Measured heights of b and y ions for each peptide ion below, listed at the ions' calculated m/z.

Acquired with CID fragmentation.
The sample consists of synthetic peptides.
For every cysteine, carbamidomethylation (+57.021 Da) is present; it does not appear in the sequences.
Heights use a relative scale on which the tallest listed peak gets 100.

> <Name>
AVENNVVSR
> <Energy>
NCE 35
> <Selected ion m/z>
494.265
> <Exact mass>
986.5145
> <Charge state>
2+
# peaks
171.113: 23 <b2>
175.119: 5 <y1>
262.151: 43 <y2>
287.669: 1 <y5++>
300.155: 8 <b3>
344.690: 1 <y6++>
361.219: 63 <y3>
409.212: 50 <y7++>
414.198: 5 <b4>
458.746: 9 <y8++>
460.288: 18 <y4>
528.241: 8 <b5>
574.331: 13 <y5>
627.310: 18 <b6>
688.374: 39 <y6>
726.378: 14 <b7>
813.410: 4 <b8>
817.416: 100 <y7>
916.485: 1 <y8>

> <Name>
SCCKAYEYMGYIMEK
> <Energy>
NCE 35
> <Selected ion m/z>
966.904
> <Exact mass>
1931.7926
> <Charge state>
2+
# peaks
276.155: 1 <y2>
407.196: 20 <y3>
408.101: 10 <b3>
436.206: 1 <y7++>
450.173: 1 <b7++>
520.280: 14 <y4>
531.705: 1 <b8++>
536.196: 12 <b4>
582.259: 1 <y9++>
607.233: 26 <b5>
683.343: 9 <y5>
699.309: 2 <y11++>
707.267: 4 <b11++>
740.365: 40 <y6>
763.357: 8 <y12++>
763.809: 4 <b12++>
770.296: 27 <b6>
829.330: 2 <b13++>
843.372: 37 <y13++>
871.405: 34 <y7>
899.339: 26 <b7>
923.388: 10 <y14++>
1034.469: 57 <y8>
1062.402: 18 <b8>
1163.511: 58 <y9>
1193.442: 25 <b9>
1250.464: 7 <b10>
1326.574: 100 <y10>
1397.612: 98 <y11>
1413.527: 23 <b11>
1525.707: 15 <y12>
1526.611: 32 <b12>
1657.652: 13 <b13>
1685.737: 7 <y13>
1786.694: 9 <b14>

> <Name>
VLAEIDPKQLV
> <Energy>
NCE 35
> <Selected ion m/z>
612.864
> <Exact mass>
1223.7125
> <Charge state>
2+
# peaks
213.160: 14 <b2>
231.170: 8 <y2>
284.197: 9 <b3>
292.692: 1 <y5++>
350.205: 1 <y6++>
359.229: 2 <y3>
406.747: 1 <y7++>
413.239: 25 <b4>
433.753: 1 <b8++>
471.269: 1 <y8++>
487.324: 5 <y4>
497.782: 42 <b9++>
506.787: 13 <y9++>
526.324: 46 <b5>
554.324: 100 <b10++>
563.329: 5 <y10++>
584.377: 71 <y5>
641.350: 46 <b6>
699.404: 50 <y6>
738.403: 2 <b7>
812.488: 34 <y7>
866.498: 16 <b8>
941.530: 16 <y8>
994.557: 59 <b9>
1012.567: 37 <y9>
1107.641: 17 <b10>
1125.651: 1 <y10>

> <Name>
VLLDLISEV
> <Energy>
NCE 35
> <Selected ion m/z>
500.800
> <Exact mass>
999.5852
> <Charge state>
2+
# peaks
213.160: 2 <b2>
247.129: 3 <y2>
334.161: 70 <y3>
447.245: 9 <y4>
554.355: 10 <b5>
560.329: 3 <y5>
667.439: 100 <b6>
675.356: 3 <y6>
754.471: 4 <b7>
788.440: 3 <y7>
883.513: 21 <b8>
901.524: 1 <y8>

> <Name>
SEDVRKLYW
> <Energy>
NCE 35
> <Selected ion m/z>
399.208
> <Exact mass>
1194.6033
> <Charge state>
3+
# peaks
205.097: 5 <y1>
217.082: 13 <b2>
294.143: 1 <b5++>
305.173: 1 <y4++>
332.109: 24 <b3>
358.190: 1 <b6++>
368.160: 2 <y2>
383.224: 1 <y5++>
414.732: 1 <b7++>
432.758: 100 <y6++>
481.245: 2 <y3>
490.272: 82 <y7++>
496.264: 8 <b8++>
554.793: 10 <y8++>
609.340: 1 <y4>
715.373: 1 <b6>
828.457: 1 <b7>

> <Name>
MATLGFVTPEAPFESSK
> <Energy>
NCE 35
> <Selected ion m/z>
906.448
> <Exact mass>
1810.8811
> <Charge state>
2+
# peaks
304.133: 1 <b3>
321.177: 2 <y3>
417.217: 2 <b4>
450.219: 1 <y4>
474.238: 2 <b5>
496.240: 1 <y9++>
596.298: 1 <y11++>
597.288: 1 <y5>
621.307: 6 <b6>
669.832: 1 <y12++>
694.341: 18 <y6>
698.343: 2 <y13++>
720.375: 20 <b7>
754.885: 4 <y14++>
765.378: 7 <y7>
805.409: 11 <y15++>
821.423: 26 <b8>
840.928: 3 <y16++>
894.420: 3 <y8>
918.475: 1 <b9>
991.473: 100 <y9>
1047.518: 4 <b10>
1092.521: 80 <y10>
1118.555: 9 <b11>
1191.589: 34 <y11>
1215.608: 1 <b12>
1338.658: 12 <y12>
1362.676: 1 <b13>
1395.679: 15 <y13>
1491.719: 2 <b14>
1508.763: 1 <y14>
1578.751: 2 <b15>
1609.811: 1 <y15>
1665.783: 2 <b16>

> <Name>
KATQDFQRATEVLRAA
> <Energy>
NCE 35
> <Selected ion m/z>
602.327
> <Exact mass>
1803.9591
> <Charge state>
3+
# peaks
200.139: 2 <b2>
215.126: 1 <b4++>
265.176: 1 <y5++>
301.187: 1 <b3>
317.193: 1 <y3>
346.174: 1 <b6++>
380.222: 1 <y7++>
410.203: 1 <b7++>
429.246: 1 <b4>
430.277: 3 <y4>
488.254: 4 <b8++>
493.791: 4 <y9++>
523.773: 2 <b9++>
529.346: 9 <y5>
544.273: 10 <b5>
557.820: 15 <y10++>
574.296: 8 <b10++>
631.354: 40 <y11++>
638.818: 2 <b11++>
658.388: 4 <y6>
688.868: 11 <y12++>
691.341: 1 <b6>
744.894: 6 <b13++>
752.897: 19 <y13++>
759.436: 4 <y7>
803.421: 72 <y14++>
819.400: 2 <b7>
822.944: 1 <b14++>
830.473: 17 <y8>
838.939: 100 <y15++>
858.463: 4 <b15++>
975.501: 1 <b8>
986.574: 1 <y9>
1046.538: 1 <b9>
1114.633: 1 <y10>
1147.585: 1 <b10>
1261.701: 1 <y11>

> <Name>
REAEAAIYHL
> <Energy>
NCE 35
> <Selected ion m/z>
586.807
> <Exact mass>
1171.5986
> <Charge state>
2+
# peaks
269.161: 21 <y2>
279.138: 1 <b5++>
286.151: 1 <b2>
308.676: 1 <y5++>
314.656: 1 <b6++>
344.195: 1 <y6++>
357.188: 1 <b3>
371.198: 2 <b7++>
432.224: 14 <y3>
452.730: 2 <b8++>
486.231: 5 <b4>
508.756: 1 <y9++>
521.259: 78 <b9++>
545.308: 3 <y4>
557.268: 4 <b5>
616.345: 1 <y5>
628.305: 10 <b6>
687.382: 3 <y6>
741.389: 48 <b7>
816.425: 1 <y7>
887.462: 3 <y8>
904.452: 100 <b8>
1016.505: 1 <y9>
1041.511: 1 <b9>

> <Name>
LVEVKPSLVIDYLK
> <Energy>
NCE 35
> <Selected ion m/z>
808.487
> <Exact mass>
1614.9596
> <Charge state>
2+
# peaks
260.197: 1 <y2>
342.202: 13 <b3>
377.229: 1 <b7++>
423.260: 5 <y3>
432.265: 1 <y7++>
441.271: 8 <b4>
475.781: 1 <y8++>
524.308: 2 <y9++>
538.287: 4 <y4>
569.366: 2 <b5>
588.355: 4 <y10++>
597.361: 3 <b11++>
637.890: 5 <y11++>
651.371: 3 <y5>
666.419: 1 <b6>
678.892: 1 <b12++>
702.411: 10 <y12++>
735.434: 1 <b13++>
750.440: 2 <y6>
751.945: 4 <y13++>
753.451: 2 <b7>
863.524: 1 <y7>
866.535: 2 <b8>
950.556: 3 <y8>
965.603: 3 <b9>
1047.609: 100 <y9>
1078.687: 2 <b10>
1175.703: 20 <y10>
1193.714: 9 <b11>
1274.772: 7 <y11>
1356.777: 2 <b12>
1403.814: 3 <y12>
1469.861: 4 <b13>

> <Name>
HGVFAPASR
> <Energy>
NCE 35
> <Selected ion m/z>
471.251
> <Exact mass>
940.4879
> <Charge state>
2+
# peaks
175.119: 2 <y1>
195.088: 46 <b2>
215.624: 1 <y4++>
221.116: 1 <b4++>
251.143: 1 <y5++>
262.151: 1 <y2>
294.156: 35 <b3>
305.161: 1 <b6++>
324.677: 1 <y6++>
333.188: 1 <y3>
340.679: 1 <b7++>
384.195: 1 <b8++>
430.241: 22 <y4>
441.224: 13 <b4>
501.278: 24 <y5>
512.262: 16 <b5>
609.314: 1 <b6>
648.346: 100 <y6>
680.352: 2 <b7>
747.415: 48 <y7>
767.383: 2 <b8>
804.436: 63 <y8>

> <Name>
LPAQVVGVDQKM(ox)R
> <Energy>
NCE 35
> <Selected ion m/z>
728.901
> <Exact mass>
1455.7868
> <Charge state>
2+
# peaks
211.144: 1 <b2>
282.181: 3 <b3>
322.154: 5 <y2>
410.240: 15 <b4>
425.216: 2 <y7++>
450.249: 6 <y3>
474.750: 2 <y8++>
509.308: 25 <b5>
524.284: 4 <y9++>
568.327: 2 <b11++>
578.308: 58 <y4>
588.314: 14 <y10++>
608.377: 31 <b6>
623.832: 27 <y11++>
641.845: 2 <b12++>
665.398: 21 <b7>
672.359: 65 <y12++>
693.335: 43 <y5>
764.466: 13 <b8>
792.403: 15 <y6>
849.425: 100 <y7>
879.493: 49 <b9>
948.493: 78 <y8>
1007.552: 4 <b10>
1047.562: 28 <y9>
1135.647: 5 <b11>
1175.620: 6 <y10>
1246.657: 11 <y11>
1282.682: 4 <b12>
1343.710: 1 <y12>

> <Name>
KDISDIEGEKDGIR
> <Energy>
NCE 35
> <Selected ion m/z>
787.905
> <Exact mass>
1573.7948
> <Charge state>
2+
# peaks
244.129: 6 <b2>
288.203: 1 <y2>
345.224: 73 <y3>
357.213: 11 <b3>
387.709: 1 <y7++>
401.203: 2 <b7++>
444.245: 5 <b4>
452.230: 2 <y8++>
460.251: 13 <y4>
494.235: 1 <b9++>
508.772: 8 <y9++>
558.283: 2 <b10++>
559.272: 35 <b5>
566.286: 5 <y10++>
588.346: 32 <y5>
609.802: 13 <y11++>
644.307: 6 <b12++>
666.344: 100 <y12++>
672.356: 20 <b6>
700.849: 2 <b13++>
717.389: 9 <y6>
723.857: 94 <y13++>
774.410: 79 <y7>
801.399: 15 <b7>
858.420: 4 <b8>
903.453: 84 <y8>
987.463: 24 <b9>
1016.537: 84 <y9>
1115.558: 10 <b10>
1131.564: 30 <y10>
1218.596: 49 <y11>
1230.585: 55 <b11>
1287.606: 2 <b12>
1331.680: 18 <y12>
1400.690: 10 <b13>
1446.707: 10 <y13>

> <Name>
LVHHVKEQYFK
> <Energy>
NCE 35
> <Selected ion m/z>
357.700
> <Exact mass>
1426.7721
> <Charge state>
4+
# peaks
147.113: 8 <y1>
196.120: 1 <b5+++>
213.160: 4 <b2>
229.126: 3 <y3++>
238.818: 1 <b6+++>
244.142: 5 <b4++>
281.833: 1 <b7+++>
293.155: 8 <y4++>
293.677: 8 <b5++>
294.181: 4 <y2>
314.508: 5 <y7+++>
350.219: 1 <b3>
357.676: 1 <y5++>
357.724: 1 <b6++>
360.194: 1 <y8+++>
378.873: 1 <b9+++>
405.880: 100 <y9+++>
421.724: 4 <y6++>
422.245: 4 <b7++>
427.896: 5 <b10+++>
438.903: 93 <y10+++>
457.245: 2 <y3>
471.258: 16 <y7++>
486.275: 19 <b8++>
487.278: 5 <b4>
539.788: 10 <y8++>
585.303: 4 <y4>
586.346: 1 <b5>
608.317: 2 <y9++>
641.341: 1 <b10++>
714.346: 1 <y5>
714.441: 1 <b6>
842.441: 1 <y6>